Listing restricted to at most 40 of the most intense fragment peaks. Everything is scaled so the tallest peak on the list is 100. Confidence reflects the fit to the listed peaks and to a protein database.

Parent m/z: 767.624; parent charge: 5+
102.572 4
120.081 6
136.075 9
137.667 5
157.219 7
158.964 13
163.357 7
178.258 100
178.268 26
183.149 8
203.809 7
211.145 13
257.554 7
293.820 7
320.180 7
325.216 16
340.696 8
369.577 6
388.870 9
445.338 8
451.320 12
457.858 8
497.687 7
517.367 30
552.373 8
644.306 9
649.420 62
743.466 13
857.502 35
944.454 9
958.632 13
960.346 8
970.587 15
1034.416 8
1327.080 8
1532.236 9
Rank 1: (tmtpro)-VLPENIYGIGEPC(cam)ETSDAVLVSEVPLVPTK(tmtpro)
Reliability: 0.90
Modified residues: a TMTpro tag on the N-terminus, carbamidomethylation on C13 and a TMTpro tag on K30
Share of listed intensity explained: 44%
Species: Mus musculus
Measured neutral mass: 3833.084 Da
Labelled peaks:
102.572 4 ?
120.081 6 ?
136.075 9 imm Y
137.667 5 ?
157.219 7 ?
158.964 13 ?
163.357 7 ?
178.258 100 ?
178.268 26 ?
183.149 8 internal-LP-CO
203.809 7 ?
211.145 13 internal-LP
257.554 7 ?
293.820 7 ?
320.180 7 ?
325.216 16 y3++
340.696 8 ?
369.577 6 ?
388.870 9 ?
445.338 8 ?
451.320 12 y1
457.858 8 ?
497.687 7 ?
517.367 30 b2
552.373 8 y2
644.306 9 ?
649.420 62 y3
743.466 13 b4
857.502 35 b5
944.454 9 ?
958.632 13 y6
960.346 8 ?
970.587 15 b6
1034.416 8 ?
1327.080 8 ?
1532.236 9 ?

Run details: Organism: Mus musculus. Sample details: material: heart. Digestion: trypsin. Instrument: Orbitrap Fusion Lumos; fragmentation: HCD.